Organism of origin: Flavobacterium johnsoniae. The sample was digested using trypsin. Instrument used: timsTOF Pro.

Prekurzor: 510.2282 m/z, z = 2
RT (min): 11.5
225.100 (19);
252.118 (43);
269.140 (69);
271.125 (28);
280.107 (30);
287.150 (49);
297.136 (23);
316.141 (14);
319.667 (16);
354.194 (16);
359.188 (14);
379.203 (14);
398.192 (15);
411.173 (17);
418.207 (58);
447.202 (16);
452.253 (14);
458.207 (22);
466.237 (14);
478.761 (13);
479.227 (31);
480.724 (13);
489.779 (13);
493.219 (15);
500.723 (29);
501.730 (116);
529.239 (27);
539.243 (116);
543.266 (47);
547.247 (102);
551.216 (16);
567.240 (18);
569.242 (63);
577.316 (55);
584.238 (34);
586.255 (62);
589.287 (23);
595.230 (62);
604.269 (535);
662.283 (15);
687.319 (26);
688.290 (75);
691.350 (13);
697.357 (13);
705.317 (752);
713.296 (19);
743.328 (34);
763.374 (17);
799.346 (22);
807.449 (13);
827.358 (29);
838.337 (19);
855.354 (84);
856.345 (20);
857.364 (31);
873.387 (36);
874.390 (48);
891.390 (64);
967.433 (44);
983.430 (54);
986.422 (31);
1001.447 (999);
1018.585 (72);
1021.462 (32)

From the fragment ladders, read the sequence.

The neutral mass of the precursor (m/z 510.2282, 2+) is 1018.442 Da.

In the y series, reading runs from the C-terminus and begins at water plus a proton (19.018):
y ion 418.207: +399.189 = an open gap
y ion 547.247: +129.040 = E
y ion 604.269: +57.022 = G
y ion 705.317: +101.048 = T
y ion 891.390: +186.073 = W
End of the y ladder to MH+: 128.06 = Q

So far the sequence reads QWTGE{399.189}, with masses in place of the unread parts.

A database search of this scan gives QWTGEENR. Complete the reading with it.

Gap 399.189 -> ENR (399.187)
Calculated mass 1018.447 Da; observed 1018.442 Da.

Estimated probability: 0.99
Fragment ions: 287.150 -> a2+; 297.136 -> b2-H2O+; 418.207 -> y3+; 529.239 -> y4-H2O+; 547.247 -> y4+; 586.255 -> y5-H2O+; 604.269 -> y5+; 688.290 -> y6-NH3+; 705.317 -> y6+; 713.296 -> b6-H2O+; 873.387 -> y7-H2O+; 891.390 -> y7+